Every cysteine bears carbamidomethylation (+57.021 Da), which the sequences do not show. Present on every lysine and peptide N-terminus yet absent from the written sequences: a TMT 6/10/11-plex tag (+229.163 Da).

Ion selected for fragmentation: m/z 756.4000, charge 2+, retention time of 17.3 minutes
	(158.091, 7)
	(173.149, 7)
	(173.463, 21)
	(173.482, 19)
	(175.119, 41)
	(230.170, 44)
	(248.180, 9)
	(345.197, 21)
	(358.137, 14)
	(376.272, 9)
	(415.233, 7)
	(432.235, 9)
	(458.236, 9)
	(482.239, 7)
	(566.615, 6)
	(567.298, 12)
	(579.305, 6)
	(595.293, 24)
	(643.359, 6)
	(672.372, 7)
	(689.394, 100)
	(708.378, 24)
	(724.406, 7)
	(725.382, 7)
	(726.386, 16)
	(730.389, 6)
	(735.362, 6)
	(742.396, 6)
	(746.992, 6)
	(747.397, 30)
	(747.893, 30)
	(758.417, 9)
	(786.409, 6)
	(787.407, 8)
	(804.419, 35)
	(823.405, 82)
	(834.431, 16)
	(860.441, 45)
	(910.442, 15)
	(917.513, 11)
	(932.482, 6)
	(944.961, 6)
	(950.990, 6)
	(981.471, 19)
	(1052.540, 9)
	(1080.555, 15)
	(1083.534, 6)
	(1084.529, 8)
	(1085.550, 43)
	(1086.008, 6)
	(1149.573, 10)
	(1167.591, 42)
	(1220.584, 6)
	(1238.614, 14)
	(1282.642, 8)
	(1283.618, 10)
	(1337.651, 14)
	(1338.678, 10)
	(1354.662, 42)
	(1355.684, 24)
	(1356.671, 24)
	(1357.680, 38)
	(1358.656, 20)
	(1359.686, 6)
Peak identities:
* 158.091 = y1-NH3
* 175.119 = y1
* 230.170 = intact tag
* 345.197 = b1
* 415.233 = y4-NH3
* 432.235 = b2
* 567.298 = a3
* 595.293 = b3
* 672.372 = y7-NH3
* 689.394 = y7
* 708.378 = b4
* 747.397 = prec-H2O++
* 747.893 = prec-NH3++
* 786.409 = y8-H2O
* 787.407 = y8-NH3
* 804.419 = y8
* 823.405 = b5
* 910.442 = b6
* 917.513 = y9
* 981.471 = b7
* 1080.555 = b8
* 1149.573 = b9-H2O
* 1167.591 = b9
* 1220.584 = b10-H2O
* 1238.614 = b10
Leading candidate: DSYLN[+0.9840]SAVSAVR, probability 99%
Calculated monoisotopic mass: 1510.7830 Da | Error: +1.6 ppm | Explained intensity: 54% | Backbone bonds with an ion: 11 of 11

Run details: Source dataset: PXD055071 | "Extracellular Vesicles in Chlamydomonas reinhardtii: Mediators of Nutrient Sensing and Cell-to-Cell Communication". Source species: Chlamydomonas reinhardtii. Conditions of this sample: material: extracellular vesicles from culture medium. Protein cleavage by trypsin. The instrument in this experiment was Orbitrap Fusion; ions were fragmented by HCD.